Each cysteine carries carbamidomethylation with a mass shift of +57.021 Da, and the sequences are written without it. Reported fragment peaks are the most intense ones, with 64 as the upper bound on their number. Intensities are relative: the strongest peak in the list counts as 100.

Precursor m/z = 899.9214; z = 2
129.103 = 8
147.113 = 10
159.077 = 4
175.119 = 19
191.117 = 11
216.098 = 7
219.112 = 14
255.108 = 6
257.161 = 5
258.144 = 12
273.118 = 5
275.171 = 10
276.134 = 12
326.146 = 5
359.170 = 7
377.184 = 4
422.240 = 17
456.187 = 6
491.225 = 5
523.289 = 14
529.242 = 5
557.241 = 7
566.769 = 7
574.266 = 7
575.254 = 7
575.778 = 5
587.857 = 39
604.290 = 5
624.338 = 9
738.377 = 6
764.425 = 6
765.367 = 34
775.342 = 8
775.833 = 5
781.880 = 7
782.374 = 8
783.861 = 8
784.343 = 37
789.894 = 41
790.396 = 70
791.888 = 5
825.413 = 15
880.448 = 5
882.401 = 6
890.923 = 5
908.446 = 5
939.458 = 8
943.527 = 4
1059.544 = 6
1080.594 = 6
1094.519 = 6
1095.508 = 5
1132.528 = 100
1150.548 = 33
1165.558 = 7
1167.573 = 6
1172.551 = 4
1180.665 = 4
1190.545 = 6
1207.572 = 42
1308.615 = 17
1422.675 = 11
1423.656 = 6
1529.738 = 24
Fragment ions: y10-H2O 1132.528; y11 1207.572; y10 1150.548; y12 1308.615; y3 422.240; y7 825.413; b2 219.112; y4 523.289; b3 276.134; y2-NH3 258.144; a2 191.117; y13 1422.675; y1 147.113; y2 275.171; y5 624.338; y1-H2O 129.103; y8 939.458; b4-H2O 359.170; b6-H2O 574.266; y10-H2O++ 566.769; internal TN 216.098; y11-NH3 1190.545; y6 738.377; internal GTN-H2O 255.108; b5 491.225; y11++ 604.290; internal GTN 273.118; internal PNN 326.146; precursor-H2O++ 890.923; y2-H2O 257.161; y10++ 575.778; internal GT 159.077; b4 377.184
Candidates:
  FAGTNTGPNNSNTTFQK - 99%
Modified residues: none | Precursor error: +0.0 ppm | Intensity explained: 52% | Cleavages seen: 14 of 16 | Protein: Bcl-2-associated transcription factor 1 (BCLAF1, Q9NYF8) | Location: 812-828 | Taxon: Homo sapiens

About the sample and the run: Sample: Homo sapiens. Recorded for this sample: material: peripheral blood mononuclear cell nuclear extract; treatment: none (nuclear proteome); extract: nuclear extract, FASP digest; method: label-free, SAX fractionation; fraction: SAX pH 11. Note that fragmentation was by HCD.